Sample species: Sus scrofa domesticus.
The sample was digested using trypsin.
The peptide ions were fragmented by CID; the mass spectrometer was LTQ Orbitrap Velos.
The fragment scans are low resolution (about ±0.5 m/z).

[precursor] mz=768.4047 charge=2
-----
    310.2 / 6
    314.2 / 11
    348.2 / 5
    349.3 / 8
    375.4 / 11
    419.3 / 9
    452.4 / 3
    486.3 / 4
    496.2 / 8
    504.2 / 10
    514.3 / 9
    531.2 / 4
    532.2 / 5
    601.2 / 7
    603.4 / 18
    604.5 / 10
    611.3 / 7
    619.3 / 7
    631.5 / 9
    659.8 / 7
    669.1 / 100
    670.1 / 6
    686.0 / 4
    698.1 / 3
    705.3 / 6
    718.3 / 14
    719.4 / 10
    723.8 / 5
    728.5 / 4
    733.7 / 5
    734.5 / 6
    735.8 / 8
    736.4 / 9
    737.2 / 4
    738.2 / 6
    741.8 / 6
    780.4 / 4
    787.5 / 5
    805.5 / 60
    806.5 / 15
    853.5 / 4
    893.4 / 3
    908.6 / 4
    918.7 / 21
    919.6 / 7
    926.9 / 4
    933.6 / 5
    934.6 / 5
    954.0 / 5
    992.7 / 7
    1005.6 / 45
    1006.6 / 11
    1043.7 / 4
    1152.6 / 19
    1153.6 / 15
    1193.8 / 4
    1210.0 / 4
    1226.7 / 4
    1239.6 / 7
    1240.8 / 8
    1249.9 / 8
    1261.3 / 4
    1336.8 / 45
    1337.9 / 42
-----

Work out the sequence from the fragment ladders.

The precursor's neutral mass is 1534.795 Da, given m/z 768.4047 and charge 2+.

y ions in order from the C-terminus, measured from water plus a proton (19.018):
y(n) 375.4: +356.4 = an unread stretch
y(n) 504.2: +128.8 = E
y(n) 603.4: +99.2 = V
y(n) 718.3: +114.9 = D
y(n) 805.5: +87.2 = S
y(n) 918.7: +113.2 = L/I
y(n) 1005.6: +86.9 = S
y(n) 1152.6: +147.0 = F
y(n) 1239.6: +87.0 = S
y(n) 1336.8: +97.2 = P
Going from the last y ion to the whole peptide (MH+): 199.0 = perhaps A + K/Q (order unknown)

b series from the N-terminal end, starting value H+ (1.007):
b(n) 531.2: +530.2 = an unread stretch
b(n) 933.6: +402.4 = an unread stretch

Partial sequence: [199.0]PSFSLSDVE[356.4]. L is written for L/I.

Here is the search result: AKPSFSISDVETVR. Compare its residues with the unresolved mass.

199.0 = AK (calculated 199.132)
356.4 = TVR (calculated 356.217)
Whole peptide: calculated 1534.799 Da, measured 1534.795.

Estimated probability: 0.99
Explained peaks: 375.4 y3, 486.3 y4-H2O, 504.2 y4, 514.3 b5-NH3, 531.2 b5, 601.2 b6-NH3, 603.4 y5, 669.1 y12++, 718.3 y6, 787.5 y7-H2O, 805.5 y7, 806.5 y7 13C, 918.7 y8, 919.6 y8 13C, 933.6 b9, 1005.6 y9, 1006.6 y9 13C, 1152.6 y10, 1153.6 y10 13C, 1239.6 y11, 1336.8 y12, 1337.9 y12 13C